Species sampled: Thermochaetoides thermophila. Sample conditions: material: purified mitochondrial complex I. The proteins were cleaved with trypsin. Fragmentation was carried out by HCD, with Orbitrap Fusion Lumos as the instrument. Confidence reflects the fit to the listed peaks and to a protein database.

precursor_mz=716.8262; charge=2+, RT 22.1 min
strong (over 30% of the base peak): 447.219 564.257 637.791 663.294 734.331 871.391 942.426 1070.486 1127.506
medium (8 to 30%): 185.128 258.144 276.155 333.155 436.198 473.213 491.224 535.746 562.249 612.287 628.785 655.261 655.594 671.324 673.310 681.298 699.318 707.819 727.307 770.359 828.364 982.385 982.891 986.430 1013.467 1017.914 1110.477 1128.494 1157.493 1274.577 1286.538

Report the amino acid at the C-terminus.
Lysine, written K.

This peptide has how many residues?
15 residues in total.

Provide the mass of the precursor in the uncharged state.
First m/z − 1.00728, then × 2: 1431.638 Da.

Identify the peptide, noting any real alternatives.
{"SAFGGAAHATDGNEK": "99%"}

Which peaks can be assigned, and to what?
y2 (276.155); y4 (447.219); y5 (562.249); y6 (663.294); y7 (734.331); y9 (942.426); y10 (1013.467); y11 (1070.486); y11^2 (535.746); y12 (1127.506); y12^2 (564.257); y13 (1274.577); y13^2 (637.791); y14^2 (673.310); b6 (491.224); b8 (699.318); b9 (770.359); b11 (986.430); b13 (1157.493); b14 (1286.538); y2-18 (258.144); y12-17 (1110.477); y13-18^2 (628.785); b6-18 (473.213); a8 (671.324); precursor-18^2 (707.819); int AFGG (333.155)

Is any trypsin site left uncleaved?
Missed cleavages: none.

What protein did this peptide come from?
Cytochrome c oxidase assembly protein (CTHT_0013400, G0S1F4, Chaetomium thermophilum), residues 94 to 108.

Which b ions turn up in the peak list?
b6, b8, b9, b11, b13 and b14.

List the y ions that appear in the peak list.
y2, y4, y5, y6, y7, y9, y10, y11, y12, y13 and y14.